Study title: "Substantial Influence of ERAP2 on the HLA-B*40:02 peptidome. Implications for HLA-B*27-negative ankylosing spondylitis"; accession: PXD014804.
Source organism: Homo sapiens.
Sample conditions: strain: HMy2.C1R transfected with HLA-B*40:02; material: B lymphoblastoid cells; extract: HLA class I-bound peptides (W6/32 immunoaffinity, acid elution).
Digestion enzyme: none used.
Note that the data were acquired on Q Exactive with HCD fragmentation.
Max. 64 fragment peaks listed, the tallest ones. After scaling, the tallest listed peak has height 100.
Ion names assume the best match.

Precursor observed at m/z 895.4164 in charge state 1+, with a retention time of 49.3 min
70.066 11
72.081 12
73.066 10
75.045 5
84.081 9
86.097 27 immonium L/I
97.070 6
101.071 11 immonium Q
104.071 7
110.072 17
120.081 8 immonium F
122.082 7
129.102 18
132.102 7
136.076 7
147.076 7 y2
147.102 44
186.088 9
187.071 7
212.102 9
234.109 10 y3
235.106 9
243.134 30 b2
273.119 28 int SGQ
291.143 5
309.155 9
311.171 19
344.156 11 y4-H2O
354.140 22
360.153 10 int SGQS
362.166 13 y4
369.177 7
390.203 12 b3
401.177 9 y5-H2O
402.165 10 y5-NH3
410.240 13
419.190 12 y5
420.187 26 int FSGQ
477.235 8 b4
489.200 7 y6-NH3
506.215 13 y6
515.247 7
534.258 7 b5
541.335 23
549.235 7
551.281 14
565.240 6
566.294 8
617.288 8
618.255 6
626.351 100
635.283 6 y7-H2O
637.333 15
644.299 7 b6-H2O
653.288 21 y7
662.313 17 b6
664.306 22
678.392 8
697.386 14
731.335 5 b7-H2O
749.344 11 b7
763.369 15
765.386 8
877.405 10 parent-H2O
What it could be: {"LEFSGQSGA": "99%"}
Chemical formula: C38H58N10O15; Monoisotopic mass: 894.4083 Da; Share of listed intensity explained: 39%; Protein: Protein SON (SON, P18583); Position in protein: 606-614; Taxon: Homo sapiens; Neutral mass: 894.409 Da; Residues whose order the peaks leave open: L1-E2, G8-A9